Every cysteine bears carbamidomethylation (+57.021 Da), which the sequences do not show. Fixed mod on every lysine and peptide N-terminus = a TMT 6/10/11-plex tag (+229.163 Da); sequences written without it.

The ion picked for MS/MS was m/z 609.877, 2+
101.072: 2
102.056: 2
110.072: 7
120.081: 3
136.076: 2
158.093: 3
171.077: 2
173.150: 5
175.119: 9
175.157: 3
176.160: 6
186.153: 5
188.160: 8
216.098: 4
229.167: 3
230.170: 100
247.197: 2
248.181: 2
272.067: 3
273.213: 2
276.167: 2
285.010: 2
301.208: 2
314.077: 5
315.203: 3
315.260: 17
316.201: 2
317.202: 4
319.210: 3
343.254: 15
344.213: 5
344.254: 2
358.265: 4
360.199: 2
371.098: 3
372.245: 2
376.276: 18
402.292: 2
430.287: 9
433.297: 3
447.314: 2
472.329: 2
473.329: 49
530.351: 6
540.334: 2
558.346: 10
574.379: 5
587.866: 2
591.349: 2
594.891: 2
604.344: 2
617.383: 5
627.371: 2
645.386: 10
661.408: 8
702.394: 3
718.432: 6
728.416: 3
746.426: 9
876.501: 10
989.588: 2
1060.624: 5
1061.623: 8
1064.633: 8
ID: LTNSTPK
Assignment confidence: toss-up, 50%
Other contenders: ITNSTPK (toss-up, 50%)
These differ only by I and L, which have the same mass.
Measured neutral mass: 1217.739 Da
Ion assignments (first sequence):
- 230.170: cleaved tag
- 315.260: a1
- 343.254: b1
- 358.265: y1-H2O
- 376.276: y1
- 473.329: y2
- 530.351: a3
- 540.334: b3-H2O
- 558.346: b3
- 574.379: y3
- 627.371: b4-H2O
- 661.408: y4
- 718.432: a5
- 728.416: b5-H2O
- 746.426: b5
- 876.501: y6

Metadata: The sample derives from Mus musculus. The proteins were cleaved with trypsin. The instrument in this experiment was Q Exactive HF.